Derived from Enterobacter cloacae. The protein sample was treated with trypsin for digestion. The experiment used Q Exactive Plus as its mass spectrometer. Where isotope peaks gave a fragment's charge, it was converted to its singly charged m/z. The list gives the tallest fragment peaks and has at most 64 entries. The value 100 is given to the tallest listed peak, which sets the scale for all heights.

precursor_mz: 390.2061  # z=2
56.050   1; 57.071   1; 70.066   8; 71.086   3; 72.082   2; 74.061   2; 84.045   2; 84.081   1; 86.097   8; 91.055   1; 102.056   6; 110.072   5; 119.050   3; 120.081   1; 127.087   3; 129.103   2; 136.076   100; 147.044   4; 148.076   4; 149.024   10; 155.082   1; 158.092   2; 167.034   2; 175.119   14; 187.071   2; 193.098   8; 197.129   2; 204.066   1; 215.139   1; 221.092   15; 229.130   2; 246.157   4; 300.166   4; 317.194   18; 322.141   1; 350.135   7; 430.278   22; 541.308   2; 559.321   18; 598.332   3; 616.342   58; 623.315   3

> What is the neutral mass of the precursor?
Take the m/z, subtract 1.00728, multiply what remains by 2, and you get 778.398 Da.

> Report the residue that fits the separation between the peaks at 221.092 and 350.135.
The spacing comes out at 129.043. That corresponds to glutamate (E), residue mass 129.043.

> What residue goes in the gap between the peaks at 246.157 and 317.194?
Here the gap is 71.037, a match for alanine (A) with its residue mass of 71.037.

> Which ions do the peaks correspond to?
175.119 [y1 +R], 246.157 [y2 +A], 317.194 [y3 +A], 430.278 [y4 +I], 559.321 [y5 +E], 616.342 [y6 +G], 221.092 [b2 +YG], 350.135 [b3 +E], 158.092 [y1-NH3], 229.130 [y2-NH3], 300.166 [y3-NH3], 541.308 [y5-H2O], 598.332 [y6-H2O], 193.098 [a2], 322.141 [a3], 187.071 [int. GE], 84.045 [imm(E-H2O)], 86.097 [imm(L/I)], 102.056 [imm(E)], 136.076 [imm(Y)]

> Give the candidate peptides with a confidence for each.
YGEIAAR
Match probability: 0.99
Close rivals: -

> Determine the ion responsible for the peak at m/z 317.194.
It is y3 at m/z 317.194: the last 3 residues (AAR), charge 1+.